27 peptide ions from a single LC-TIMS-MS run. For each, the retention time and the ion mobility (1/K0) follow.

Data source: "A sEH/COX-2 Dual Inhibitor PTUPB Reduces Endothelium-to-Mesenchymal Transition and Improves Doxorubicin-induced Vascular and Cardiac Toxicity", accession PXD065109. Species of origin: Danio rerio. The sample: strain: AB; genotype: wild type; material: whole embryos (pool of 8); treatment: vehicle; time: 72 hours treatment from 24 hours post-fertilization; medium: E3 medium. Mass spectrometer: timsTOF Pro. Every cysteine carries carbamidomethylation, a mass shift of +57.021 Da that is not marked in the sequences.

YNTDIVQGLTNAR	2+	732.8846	62.4	0.989
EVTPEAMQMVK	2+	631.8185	60.3	0.900
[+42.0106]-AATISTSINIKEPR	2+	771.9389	62.4	1.035
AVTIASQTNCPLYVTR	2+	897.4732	61.1	1.064
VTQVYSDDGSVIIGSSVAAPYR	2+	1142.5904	64.0	1.212
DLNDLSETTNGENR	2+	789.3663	49.7	0.967
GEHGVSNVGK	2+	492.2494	15.0	0.772
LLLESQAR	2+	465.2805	64.4	0.796
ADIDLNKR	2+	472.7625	22.0	0.788
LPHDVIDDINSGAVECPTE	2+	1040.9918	61.6	1.130
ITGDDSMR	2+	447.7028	18.7	0.757
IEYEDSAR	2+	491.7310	20.9	0.801
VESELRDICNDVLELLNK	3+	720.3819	68.3	0.857
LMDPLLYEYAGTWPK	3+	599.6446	67.7	0.890
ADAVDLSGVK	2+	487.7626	52.5	0.787
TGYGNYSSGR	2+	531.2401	20.2	0.809
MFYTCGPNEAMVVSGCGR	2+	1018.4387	64.3	1.120
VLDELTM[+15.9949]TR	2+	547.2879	57.5	0.847
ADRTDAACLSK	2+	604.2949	18.9	0.863
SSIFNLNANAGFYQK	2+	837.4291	67.1	1.061
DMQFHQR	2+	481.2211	20.5	0.787
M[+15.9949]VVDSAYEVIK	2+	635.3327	60.9	0.911
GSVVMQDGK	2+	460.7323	19.9	0.764
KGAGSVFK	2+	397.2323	19.0	0.711
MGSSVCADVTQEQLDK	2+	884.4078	51.8	1.055
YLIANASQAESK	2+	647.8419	53.7	0.928
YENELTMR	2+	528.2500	54.5	0.849